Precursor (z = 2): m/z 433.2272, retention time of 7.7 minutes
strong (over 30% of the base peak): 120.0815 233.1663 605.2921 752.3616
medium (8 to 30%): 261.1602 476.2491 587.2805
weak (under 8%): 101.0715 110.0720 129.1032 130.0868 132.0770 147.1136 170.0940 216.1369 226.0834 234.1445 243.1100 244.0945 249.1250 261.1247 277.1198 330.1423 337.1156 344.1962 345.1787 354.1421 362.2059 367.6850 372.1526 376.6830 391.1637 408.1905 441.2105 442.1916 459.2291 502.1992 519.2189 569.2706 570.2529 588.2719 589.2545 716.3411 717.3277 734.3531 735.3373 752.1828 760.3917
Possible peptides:
- IFENQSK | 0.99
Elemental formula: C38H60N10O13
Mass error: +6.6 ppm
Intensity explained: 90%
Backbone bonds with an ion: 6 of 6
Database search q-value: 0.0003
Protein's organism: Acididesulfobacillus acetoxydans
Residues whose order the peaks leave open: none
Fragment assignments: y1 (147.1136), y2 (234.1445), y3 (362.2059), y4 (476.2491), y5 (605.2921), y6 (752.3616), y6 2+ (376.6830), b2 (261.1602), y1-H2O (129.1032), y1-NH3 (130.0868), y2-H2O (216.1369), y3-H2O (344.1962), y3-NH3 (345.1787), y5-H2O (587.2805), y6-H2O (734.3531), y6-NH3 (735.3373), a2 (233.1663), int(EN-H2O) (226.0834), int(NQ) (243.1100), int(EN) (244.0945), int(FE-CO) (249.1250), int(FE) (277.1198), int(NQS) (330.1423), int(ENQ-H2O) (354.1421), int(ENQ) (372.1526), int(FEN) (391.1637), int(FENQ) (519.2189), Imm-Q (101.0715), Imm-F (120.0815)

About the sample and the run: Material from Acididesulfobacillus acetoxydans was analysed. Experimental condition: strain: DSM 29876; material: cells; medium: anoxic basal medium with glycerol and yeast extract; time: mid-exponential phase; treatment: sulfate as electron acceptor (20 mM sulfate). The peptides come from proteins digested with trypsin. The mass spectrometer used was Orbitrap Exploris 480, with HCD as the fragmentation method.